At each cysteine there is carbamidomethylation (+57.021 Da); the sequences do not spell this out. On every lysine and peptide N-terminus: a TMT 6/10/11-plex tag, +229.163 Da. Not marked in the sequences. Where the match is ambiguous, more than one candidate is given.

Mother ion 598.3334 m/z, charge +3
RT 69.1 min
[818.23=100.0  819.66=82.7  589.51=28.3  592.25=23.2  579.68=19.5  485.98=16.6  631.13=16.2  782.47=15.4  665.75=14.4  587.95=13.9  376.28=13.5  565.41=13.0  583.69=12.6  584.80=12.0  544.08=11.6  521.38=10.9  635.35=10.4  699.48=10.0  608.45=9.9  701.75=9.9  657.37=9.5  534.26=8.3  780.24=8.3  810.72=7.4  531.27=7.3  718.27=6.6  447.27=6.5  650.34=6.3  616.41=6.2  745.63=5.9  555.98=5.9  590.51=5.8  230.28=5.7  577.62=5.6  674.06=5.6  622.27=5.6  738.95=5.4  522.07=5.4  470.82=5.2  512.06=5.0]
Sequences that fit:
#1 SYGIPFIETSAK with a sodium ion in place of a proton (+21.982 Da); the site is not settled (prob. 0.40)
Ion assignments: 376.28 y1, 447.27 y2, 534.26 y3, 579.68 b8++, 592.25 parent-H2O+++, 635.35 y4, 650.34 b4, 657.37 y10++, 674.06 b10++, 738.95 y11++

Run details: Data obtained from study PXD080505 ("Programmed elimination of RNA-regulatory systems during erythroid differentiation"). The study's record names Homo sapiens and Mus musculus. Sample conditions: material: sorted blood reticulocytes; method: TMT multiplexed, SPS-MS3 with FAIMS; fraction: BPRP fraction 01. The sample was digested using trypsin. Ions fragmented via CID. The fragment scans are low resolution (about ±0.5 m/z).